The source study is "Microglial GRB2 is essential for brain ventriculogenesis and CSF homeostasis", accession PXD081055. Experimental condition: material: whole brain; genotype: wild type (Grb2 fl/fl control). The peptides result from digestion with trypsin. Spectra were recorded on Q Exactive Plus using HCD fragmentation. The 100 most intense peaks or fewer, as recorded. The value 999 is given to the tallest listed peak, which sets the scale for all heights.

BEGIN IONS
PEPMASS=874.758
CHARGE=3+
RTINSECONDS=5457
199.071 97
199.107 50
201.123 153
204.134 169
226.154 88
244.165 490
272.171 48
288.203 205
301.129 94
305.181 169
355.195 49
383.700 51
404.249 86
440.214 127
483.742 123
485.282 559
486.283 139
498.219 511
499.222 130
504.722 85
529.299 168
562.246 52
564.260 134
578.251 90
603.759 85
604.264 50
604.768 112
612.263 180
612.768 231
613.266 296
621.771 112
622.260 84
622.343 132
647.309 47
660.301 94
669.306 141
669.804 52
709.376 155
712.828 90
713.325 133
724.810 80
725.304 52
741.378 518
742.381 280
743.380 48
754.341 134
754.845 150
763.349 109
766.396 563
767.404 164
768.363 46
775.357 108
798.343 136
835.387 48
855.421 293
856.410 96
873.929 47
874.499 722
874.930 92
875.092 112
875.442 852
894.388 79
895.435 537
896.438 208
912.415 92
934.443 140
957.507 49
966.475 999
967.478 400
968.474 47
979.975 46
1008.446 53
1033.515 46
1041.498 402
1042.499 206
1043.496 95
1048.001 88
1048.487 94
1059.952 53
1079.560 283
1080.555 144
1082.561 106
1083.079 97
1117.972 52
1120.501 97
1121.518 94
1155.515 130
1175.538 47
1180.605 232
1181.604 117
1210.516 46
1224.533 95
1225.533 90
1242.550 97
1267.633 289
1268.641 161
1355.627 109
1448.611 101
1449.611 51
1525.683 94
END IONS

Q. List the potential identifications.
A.
  TPSELHNDNFSLSTIAEGSHPNVR (prob. 0.99)

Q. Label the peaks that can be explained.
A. 199.11 (b2), 201.12 (int(SL)), 355.20 (y6++), 383.70 (y7++), 483.74 (y9++), 485.28 (y4), 486.28 (y4 M+1), 504.72 (b9++), 578.25 (b10++), 612.77 (b11-H2O++), 613.27 (b11-NH3++), 621.77 (b11++), 622.34 (y5), 647.31 (b6-H2O), 669.31 (b12-H2O++), 669.80 (b12-H2O++ M+1), 709.38 (y6), 712.83 (b13-H2O++), 713.33 (b13-NH3++), 763.35 (b14-H2O++), 766.40 (y7), 767.40 (y7 M+1), 855.42 (b16-H2O++), 856.41 (y16-NH3++), 894.39 (b8), 895.44 (y8), 896.44 (y8 M+1), 966.48 (y9), 967.48 (y9 M+1), 968.47 (y9 M+2), 1008.45 (b9), 1048.00 (y19++), 1079.56 (y10), 1080.56 (y10 M+1), 1155.52 (b10), 1180.61 (y11), 1181.60 (y11 M+1), 1224.53 (b11-H2O), 1225.53 (b11-H2O M+1), 1242.55 (b11), 1267.63 (y12), 1268.64 (y12 M+1), 1355.63 (b12), 1525.68 (b14-H2O)

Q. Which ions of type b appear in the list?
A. b2, b8, b9, b10, b11 and b12.